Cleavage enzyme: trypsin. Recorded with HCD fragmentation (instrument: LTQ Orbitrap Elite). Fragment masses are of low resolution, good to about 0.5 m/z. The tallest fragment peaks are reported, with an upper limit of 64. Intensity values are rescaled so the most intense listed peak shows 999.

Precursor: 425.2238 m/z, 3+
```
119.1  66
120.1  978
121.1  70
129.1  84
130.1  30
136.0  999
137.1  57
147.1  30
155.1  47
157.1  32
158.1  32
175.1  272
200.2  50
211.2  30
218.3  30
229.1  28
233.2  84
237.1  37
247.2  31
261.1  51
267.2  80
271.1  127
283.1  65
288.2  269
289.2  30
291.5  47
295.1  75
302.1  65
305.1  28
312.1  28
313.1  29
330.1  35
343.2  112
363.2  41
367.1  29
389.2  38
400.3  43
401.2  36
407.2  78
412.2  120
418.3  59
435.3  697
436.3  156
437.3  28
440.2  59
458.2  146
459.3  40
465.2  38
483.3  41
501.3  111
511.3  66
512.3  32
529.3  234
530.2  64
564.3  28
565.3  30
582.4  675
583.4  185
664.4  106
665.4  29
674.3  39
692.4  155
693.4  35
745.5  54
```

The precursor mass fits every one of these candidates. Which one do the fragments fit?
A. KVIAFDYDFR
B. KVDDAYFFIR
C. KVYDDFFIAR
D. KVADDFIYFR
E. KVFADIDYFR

Selected: B, KVDDAYFFIR. Number of matched b and y ions: 4 for A, 12 for B, 2 for C, 3 for D and 2 for E.

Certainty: very high, 99%
Explained peaks:
ion	m/z
Y immonium	136.0
F immonium	120.1
y3+	435.3
y4+	582.4
y1+	175.1
y2+	288.2
b5+	529.3
y4+ iso1	583.4
y3+ iso1	436.3
b6+	692.4
b4+	458.2
y2-NH3+	271.1
b3+	343.2
b5-H2O+	511.3
b5+ iso1	530.2
y3-NH3+	418.3
b4-H2O+	440.2
y5+	745.5
a2+	200.2
b4+ iso1	459.3
b6-H2O+	674.3
b6+ iso1	693.4
y1-H2O+	157.1
b2-NH3+	211.2